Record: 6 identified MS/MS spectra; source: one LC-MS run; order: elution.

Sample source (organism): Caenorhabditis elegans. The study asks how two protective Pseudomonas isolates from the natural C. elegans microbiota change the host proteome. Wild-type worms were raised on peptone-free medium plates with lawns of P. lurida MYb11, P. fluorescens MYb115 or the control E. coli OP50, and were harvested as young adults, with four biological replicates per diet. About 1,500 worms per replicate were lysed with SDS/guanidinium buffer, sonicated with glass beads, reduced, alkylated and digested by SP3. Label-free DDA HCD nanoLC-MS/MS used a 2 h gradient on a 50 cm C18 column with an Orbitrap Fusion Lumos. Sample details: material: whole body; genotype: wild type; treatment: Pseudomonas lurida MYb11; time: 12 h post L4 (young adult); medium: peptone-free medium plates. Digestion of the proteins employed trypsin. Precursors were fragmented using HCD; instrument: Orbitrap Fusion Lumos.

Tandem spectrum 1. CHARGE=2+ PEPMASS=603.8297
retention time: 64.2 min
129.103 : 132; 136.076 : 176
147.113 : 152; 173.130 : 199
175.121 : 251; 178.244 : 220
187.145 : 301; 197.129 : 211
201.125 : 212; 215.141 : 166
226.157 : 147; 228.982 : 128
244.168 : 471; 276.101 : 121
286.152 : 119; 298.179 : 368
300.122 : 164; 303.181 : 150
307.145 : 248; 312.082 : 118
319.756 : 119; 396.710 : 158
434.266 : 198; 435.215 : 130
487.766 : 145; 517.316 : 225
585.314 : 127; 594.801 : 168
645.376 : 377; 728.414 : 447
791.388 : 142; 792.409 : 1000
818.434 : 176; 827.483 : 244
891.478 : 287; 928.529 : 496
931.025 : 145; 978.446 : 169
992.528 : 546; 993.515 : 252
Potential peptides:
#1 LTTVM[Oxidation]QTLQR 99%
Molecular formula: C50H91N15O17S
Theoretical neutral mass: 1205.6438 Da
Cleavages seen: 7 of 9
Species: Caenorhabditis elegans
Neutral mass: 1205.645 Da
Explained peaks:
ion	m/z
y1	175.121
y2	303.181
y4	517.316
y5	645.376
y6	792.409
y6 2+	396.710
y7	891.478
y8	992.528
b2	215.141
y2-NH3	286.152
y6-CH4SO	728.414
y7-CH4SO	827.483
y8-CH4SO	928.529
y8-H2O 2+	487.766
b2-H2O	197.129
b3-H2O	298.179
a2	187.145
int(TV-CO)	173.130
int(TV)	201.125
int(M[Oxidation]Q)	276.101

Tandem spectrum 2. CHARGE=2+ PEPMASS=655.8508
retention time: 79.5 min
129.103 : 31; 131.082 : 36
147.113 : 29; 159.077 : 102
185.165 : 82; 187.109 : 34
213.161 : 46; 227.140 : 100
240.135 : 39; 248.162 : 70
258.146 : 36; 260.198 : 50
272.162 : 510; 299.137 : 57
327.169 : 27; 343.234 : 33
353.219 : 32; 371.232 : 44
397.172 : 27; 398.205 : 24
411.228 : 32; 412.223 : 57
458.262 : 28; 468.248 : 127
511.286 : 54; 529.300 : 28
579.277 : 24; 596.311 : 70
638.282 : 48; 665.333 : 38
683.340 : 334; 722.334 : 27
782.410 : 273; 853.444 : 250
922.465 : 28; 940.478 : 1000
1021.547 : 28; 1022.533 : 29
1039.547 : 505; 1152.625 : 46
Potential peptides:
#1 SAIVSAVSQGYTK 99%
Molecular formula: C57H95N15O20
Theoretical neutral mass: 1309.6878 Da
Cleavages seen: 11 of 12
Species: Caenorhabditis elegans
Neutral mass: 1309.687 Da
Explained peaks:
ion	m/z
y1	147.113
y2	248.162
y3	411.228
y4	468.248
y5	596.311
y6	683.340
y7	782.410
y8	853.444
y9	940.478
y10	1039.547
y11	1152.625
b2	159.077
b3	272.162
b4	371.232
b5	458.262
b6	529.300
y1-H2O	129.103
y5-NH3	579.277
y6-H2O	665.333
y9-H2O	922.465
y10-H2O	1021.547
b4-H2O	353.219
b6-H2O	511.286
a2	131.082
a4	343.234
int(IV-CO)	185.165
int(VS)	187.109
int(IV)	213.161
int(VSA-H2O)	240.135
int(VSA)	258.146

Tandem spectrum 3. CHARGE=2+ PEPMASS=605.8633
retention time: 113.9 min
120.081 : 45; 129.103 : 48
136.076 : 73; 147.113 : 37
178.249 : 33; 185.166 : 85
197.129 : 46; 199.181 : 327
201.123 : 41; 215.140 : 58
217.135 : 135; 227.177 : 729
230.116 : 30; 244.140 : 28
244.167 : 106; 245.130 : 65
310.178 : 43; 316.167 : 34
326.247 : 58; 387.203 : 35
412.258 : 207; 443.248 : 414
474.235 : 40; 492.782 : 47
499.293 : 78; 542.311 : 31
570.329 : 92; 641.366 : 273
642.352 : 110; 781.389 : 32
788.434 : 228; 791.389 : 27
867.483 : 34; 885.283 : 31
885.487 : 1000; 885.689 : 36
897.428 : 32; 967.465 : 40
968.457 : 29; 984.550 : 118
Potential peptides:
#1 ILVPFAASPAPK 99%
Molecular formula: C59H95N13O14
Theoretical neutral mass: 1209.7121 Da
Cleavages seen: 9 of 11
Species: Caenorhabditis elegans
Neutral mass: 1209.712 Da
Explained peaks:
ion	m/z
y1	147.113
y2	244.167
y4	412.258
y5	499.293
y6	570.329
y7	641.366
y8	788.434
y9	885.487
y9 2+	443.248
y10	984.550
y10 2+	492.782
b2	227.177
b3	326.247
y1-H2O	129.103
y9-H2O	867.483
a2	199.181
int(VP)	197.129
int(PF-CO)	217.135
int(AAS)	230.116
int(PF)	245.130
int(PFA)	316.167
int(PFAA)	387.203
int(PFAAS)	474.235
F immonium	120.081

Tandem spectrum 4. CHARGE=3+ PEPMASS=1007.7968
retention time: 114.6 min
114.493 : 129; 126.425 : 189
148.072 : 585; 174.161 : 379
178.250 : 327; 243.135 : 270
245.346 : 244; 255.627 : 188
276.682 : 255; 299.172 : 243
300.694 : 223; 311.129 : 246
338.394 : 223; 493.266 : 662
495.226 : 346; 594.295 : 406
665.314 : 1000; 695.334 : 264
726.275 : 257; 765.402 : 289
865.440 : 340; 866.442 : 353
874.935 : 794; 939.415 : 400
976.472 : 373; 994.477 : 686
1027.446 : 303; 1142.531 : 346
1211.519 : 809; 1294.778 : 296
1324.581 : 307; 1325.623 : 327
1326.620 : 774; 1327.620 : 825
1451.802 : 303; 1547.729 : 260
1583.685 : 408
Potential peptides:
#1 VEEHVTDESGQLEEIGQFETVGDTASSK 90%
Molecular formula: C126H197N33O53
Theoretical neutral mass: 3020.3734 Da
Cleavages seen: 10 of 27
Species: Caenorhabditis elegans
Neutral mass: 3020.369 Da
Explained peaks:
ion	m/z
y5	493.266
y7	665.314
y9	865.440
y10	994.477
y13	1326.620
b4	495.226
b5	594.295
b6	695.334
b8	939.415
b11	1211.519
y10-H2O	976.472
int(LE)	243.135
int(GQL)	299.172
y9 iso1	866.442
y13 iso1	1327.620

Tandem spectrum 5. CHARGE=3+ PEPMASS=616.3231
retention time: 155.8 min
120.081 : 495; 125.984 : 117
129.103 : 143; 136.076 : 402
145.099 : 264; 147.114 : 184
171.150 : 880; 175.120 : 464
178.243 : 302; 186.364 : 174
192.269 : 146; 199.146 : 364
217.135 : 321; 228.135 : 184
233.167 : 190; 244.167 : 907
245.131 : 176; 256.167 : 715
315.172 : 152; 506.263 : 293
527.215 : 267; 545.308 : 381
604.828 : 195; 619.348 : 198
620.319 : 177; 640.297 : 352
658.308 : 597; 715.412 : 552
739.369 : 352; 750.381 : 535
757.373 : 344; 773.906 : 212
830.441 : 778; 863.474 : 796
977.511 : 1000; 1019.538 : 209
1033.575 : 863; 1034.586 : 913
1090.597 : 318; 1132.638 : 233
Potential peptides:
#1 TADGAELVIFDVAQLER 90%
Molecular formula: C81H131N21O28
Theoretical neutral mass: 1845.9472 Da
Cleavages seen: 7 of 16
Species: Caenorhabditis elegans
Neutral mass: 1845.947 Da
Explained peaks:
ion	m/z
y1	175.120
y4	545.308
y6	715.412
y7	830.441
y8	977.511
y9	1090.597
b7	658.308
b8	757.373
b6-H2O	527.215
b7-H2O	640.297
b8-H2O	739.369
a2	145.099
F immonium	120.081

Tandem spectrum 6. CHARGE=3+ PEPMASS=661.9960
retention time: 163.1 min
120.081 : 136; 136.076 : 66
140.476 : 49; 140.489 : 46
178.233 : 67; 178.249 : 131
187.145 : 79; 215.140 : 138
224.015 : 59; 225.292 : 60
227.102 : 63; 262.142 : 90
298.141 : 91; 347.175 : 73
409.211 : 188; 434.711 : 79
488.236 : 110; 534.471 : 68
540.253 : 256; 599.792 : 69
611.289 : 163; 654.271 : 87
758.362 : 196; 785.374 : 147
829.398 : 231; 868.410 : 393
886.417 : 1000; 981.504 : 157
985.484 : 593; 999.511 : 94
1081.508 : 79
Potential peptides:
#1 LTGTDPEATIVGAFAMFDK 99%
Molecular formula: C89H138N20O29S
Theoretical neutral mass: 1982.9659 Da
Cleavages seen: 11 of 18
Species: Caenorhabditis elegans
Neutral mass: 1982.966 Da
Explained peaks:
ion	m/z
y2	262.142
y3	409.211
y4	540.253
y5	611.289
y6	758.362
y7	829.398
y9	985.484
b2	215.140
b5	488.236
b8	785.374
b9	886.417
b10	999.511
y8-H2O 2+	434.711
b9-H2O	868.410
b10-H2O	981.504
a2	187.145
int(PE)	227.102
int(PEA)	298.141
int(GAFA)	347.175
F immonium	120.081